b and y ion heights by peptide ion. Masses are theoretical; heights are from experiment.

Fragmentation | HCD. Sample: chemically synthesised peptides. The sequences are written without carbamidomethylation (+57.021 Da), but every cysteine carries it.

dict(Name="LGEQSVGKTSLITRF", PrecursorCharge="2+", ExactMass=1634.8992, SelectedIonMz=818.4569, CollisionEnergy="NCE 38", mz_array=[171.113,300.155,322.187,423.235,428.214,511.803,515.246,536.319,561.338,604.854,649.403,668.883,733.404,735.917,736.435,761.915,837.483,900.479,965.578,987.511,1022.599,1121.668,1208.700,1336.758], intensity_array=[200,200,60,120,60,20,40,110,10,40,70,20,30,10,220,50,500,10,170,20,1000,290,390,60], assignment=["b2","b3","y2","y3","b4","y9 2+","b5","y4","y10 2+","y11 2+","y5","y12 2+","y13 2+","b14 2+","y6","y14 2+","y7","b9","y8","b10","y9","y10","y11","y12"])

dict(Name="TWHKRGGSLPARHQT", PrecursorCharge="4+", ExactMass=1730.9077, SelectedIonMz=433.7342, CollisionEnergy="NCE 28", mz_array=[120.066,248.124,288.134,355.191,393.883,425.193,436.581,449.918,455.736,482.268,495.604,512.278,538.290,544.294,590.321,612.321,654.368,674.373,709.374,742.903], intensity_array=[120,30,170,160,40,40,150,90,40,1000,500,140,130,310,40,40,50,150,110,30], assignment=["y1","y2","b2","y6 2+","y11 3+","b3","y12 3+","b12 3+","b8 2+","y13 3+","b13 3+","b9 2+","b14 3+","y14 3+","y11 2+","y5","y12 2+","b12 2+","y6","b13 2+"])

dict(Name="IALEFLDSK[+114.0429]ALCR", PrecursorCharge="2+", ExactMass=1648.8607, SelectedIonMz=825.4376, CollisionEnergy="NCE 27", mz_array=[175.119,185.128,298.213,335.150,427.255,448.234,519.271,574.324,612.314,676.835,687.408,733.377,761.409,768.896,802.435,848.441,963.468,1076.552,1131.604,1202.642,1223.620,1315.726,1352.663,1465.747,1475.756], intensity_array=[150,320,210,280,250,190,330,370,230,170,140,540,200,330,120,520,1000,850,90,80,790,80,350,100,50], assignment=["y1","b2","b3","y2","b4","y3","y4","b5","y9 2+","y10 2+","b6","y11 2+","y5","y12 2+","b7","y6","y7","y8","b9","b10","y9","b11","y10","y11","b12"])

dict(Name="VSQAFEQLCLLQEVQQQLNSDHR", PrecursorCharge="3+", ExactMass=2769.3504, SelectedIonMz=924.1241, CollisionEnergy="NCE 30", mz_array=[175.119,187.108,312.178,315.166,371.186,386.203,427.205,499.244,514.237,533.272,612.808,628.280,662.314,677.329,741.364,790.373,797.900,854.442,869.422,903.457,934.458,991.000,997.481,1055.029,1119.550,1125.540,1176.572,1193.084,1224.608,1228.603,1292.632,1336.148,1353.651,1481.709,1594.793], intensity_array=[209,174,779,407,35,523,128,47,291,140,47,512,58,140,582,47,186,209,512,105,826,686,558,523,1000,744,47,1000,337,802,93,174,360,279,151], assignment=["y1","b2","y2","b3","y6 2+","b4","y3","y8 2+","y4","b5","y10 2+","y5","b6","y11 2+","y6","b7","y13 2+","y14 2+","y7","b8","y15 2+","y16 2+","y8","y17 2+","y18 2+","y9","b10","y19 2+","y10","y20 2+","y21 2+","y22 2+","y11","y12","y13"])

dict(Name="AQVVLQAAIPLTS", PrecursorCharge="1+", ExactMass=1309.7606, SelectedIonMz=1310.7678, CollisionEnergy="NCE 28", mz_array=[200.103,299.171,398.240,417.234,511.324,530.318,639.382,710.420,781.457,894.541,991.594], intensity_array=[70,150,190,150,260,60,170,390,1000,410,20], assignment=["b2","b3","b4","y4","b5","y5","b6","b7","b8","b9","b10"])

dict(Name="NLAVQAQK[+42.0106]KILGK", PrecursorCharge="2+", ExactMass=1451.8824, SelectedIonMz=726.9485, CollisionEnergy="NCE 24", mz_array=[147.113,204.134,228.134,299.171,317.218,398.240,430.302,512.301,528.332,558.397,568.843,577.866,613.385,669.927,725.394,856.561,895.500,927.599,1023.595,1055.657,1136.679,1154.726,1225.763,1249.763], intensity_array=[120,640,710,840,500,340,100,110,110,100,110,390,1000,200,70,270,70,460,110,880,540,570,400,550], assignment=["y1","y2","b2","b3","y3","b4","y4","b9 2+","y9 2+","y5","b10 2+","y10 2+","y11 2+","y12 2+","b7","y7","b8","y8","b9","y9","b10","y10","y11","b11"])

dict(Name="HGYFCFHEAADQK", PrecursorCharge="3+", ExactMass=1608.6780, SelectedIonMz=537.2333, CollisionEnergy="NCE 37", mz_array=[147.113,195.088,275.171,333.129,358.151,390.198,399.691,475.192,505.219,532.273,539.714,553.240,575.232,610.751,626.774,661.315,665.250,668.264,732.294,736.817,798.374,812.318,945.442,949.377,1105.473,1252.542,1335.521], intensity_array=[428,935,364,26,403,117,91,922,260,234,1000,39,701,182,26,195,455,442,26,26,169,961,39,91,52,26,39], assignment=["y1","b2","y2","b5 2+","b3","y3","y7 2+","b7 2+","b4","y5","b8 2+","y9 2+","b9 2+","b10 2+","y10 2+","y6","b5","b11 2+","b12 2+","y12 2+","y7","b6","y8","b7","y9","y10","b11"])

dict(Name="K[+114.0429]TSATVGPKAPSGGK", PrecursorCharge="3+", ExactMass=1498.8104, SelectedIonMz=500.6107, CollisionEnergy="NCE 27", mz_array=[147.113,204.134,261.156,344.193,371.216,399.727,431.225,445.241,449.261,499.785,502.262,516.278,528.296,535.304,578.820,603.310,620.338,629.344,644.373,648.849,677.360,702.378,741.425,759.400,798.447,897.515,998.563], intensity_array=[40,20,30,70,70,120,20,80,30,80,20,70,20,100,1000,50,80,660,20,40,70,40,70,40,110,20,10], assignment=["y1","y2","y3","b2","y8 2+","y9 2+","b3","y5","y10 2+","y11 2+","b4","y6","b10 2+","y12 2+","y13 2+","b5","b12 2+","y14 2+","y7","b13 2+","b14 2+","b6","y8","b7","y9","y10","y11"])

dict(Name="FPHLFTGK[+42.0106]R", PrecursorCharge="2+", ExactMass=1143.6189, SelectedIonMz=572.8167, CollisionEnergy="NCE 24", mz_array=[175.119,245.128,345.224,382.187,450.756,495.271,499.283,503.294,650.362,763.446,900.505], intensity_array=[10,20,10,30,1000,20,90,20,100,60,50], assignment=["y1","b2","y2","b3","y7 2+","b4","y8 2+","y4","y5","y6","y7"])

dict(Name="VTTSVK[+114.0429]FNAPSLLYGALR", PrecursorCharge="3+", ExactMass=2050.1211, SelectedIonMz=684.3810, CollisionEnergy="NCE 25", mz_array=[175.119,201.123,288.203,346.708,389.203,416.262,488.271,495.293,530.811,531.783,579.325,661.367,680.367,692.409,730.409,782.436,805.493,831.970,875.486,877.478,892.525,926.010,976.534,989.578,991.521,1060.615,1062.558,1174.658,1321.726,1359.727], intensity_array=[60,320,30,30,70,430,80,910,170,90,870,80,70,530,70,390,170,150,210,60,230,650,180,1000,90,140,300,150,110,40], assignment=["y1","b2","y2","y6 2+","b4","y4","b5","y9 2+","y10 2+","b9 2+","y5","y12 2+","b12 2+","y6","b6","y13 2+","y7","y14 2+","y15 2+","b7","y8","y16 2+","y17 2+","y9","b8","y10","b9","y11","y12","b12"])

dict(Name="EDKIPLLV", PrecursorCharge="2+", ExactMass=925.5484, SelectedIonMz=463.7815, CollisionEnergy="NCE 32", mz_array=[118.086,231.170,292.158,348.700,373.172,441.307,486.256,583.309,696.393,809.477], intensity_array=[864,629,74,49,247,99,654,432,1000,123], assignment=["y1","y2","b5 2+","b6 2+","b3","y4","b4","b5","b6","b7"])

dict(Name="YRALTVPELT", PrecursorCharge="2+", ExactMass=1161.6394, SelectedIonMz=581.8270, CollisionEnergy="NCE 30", mz_array=[120.066,233.150,320.172,352.708,401.235,459.245,465.756,504.293,522.298,558.313,605.341,704.409,801.462,930.504,1043.588], intensity_array=[160,170,10,20,70,300,30,30,30,10,100,930,10,1000,100], assignment=["y1","y2","b2","b6 2+","b7 2+","y4","b8 2+","b4","b9 2+","y5","b5","b6","b7","b8","b9"])

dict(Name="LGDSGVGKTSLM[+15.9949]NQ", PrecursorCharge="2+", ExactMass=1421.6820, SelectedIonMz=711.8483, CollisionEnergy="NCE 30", mz_array=[147.076,171.113,261.119,286.140,373.172,408.155,430.193,521.239,529.262,581.792,638.814,709.319,714.378,815.426,837.413,894.435,902.458,993.503,1015.542,1050.525,1137.557,1162.577,1276.620,1309.605], intensity_array=[920,230,950,510,170,380,220,60,450,100,180,120,150,180,90,1000,150,230,230,280,100,310,150,80], assignment=["y1","b2","y2","b3","b4","y3","b5","y4","b6","b12 2+","b13 2+","y6","b8","b9","y7","y8","b10","y9","b11","y10","y11","b12","b13","y13"])

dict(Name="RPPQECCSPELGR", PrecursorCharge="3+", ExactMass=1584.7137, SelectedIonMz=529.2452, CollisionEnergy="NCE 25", mz_array=[232.140,240.140,254.161,286.164,304.661,329.680,345.224,384.677,409.695,464.692,474.267,479.272,489.710,508.208,571.320,608.315,621.255,658.352,666.787,768.346,818.383,928.376,978.413,1015.408,1107.456], intensity_array=[40,20,90,310,50,70,70,130,40,100,60,90,60,380,1000,150,20,280,50,110,160,70,30,140,20], assignment=["y2","b4 2+","b2","y5 2+","b5 2+","y6 2+","y3","b6 2+","y7 2+","b7 2+","y4","b4","y8 2+","b8 2+","y5","b5","b10 2+","y6","y11 2+","b6","y7","b7","y8","b8","y9"])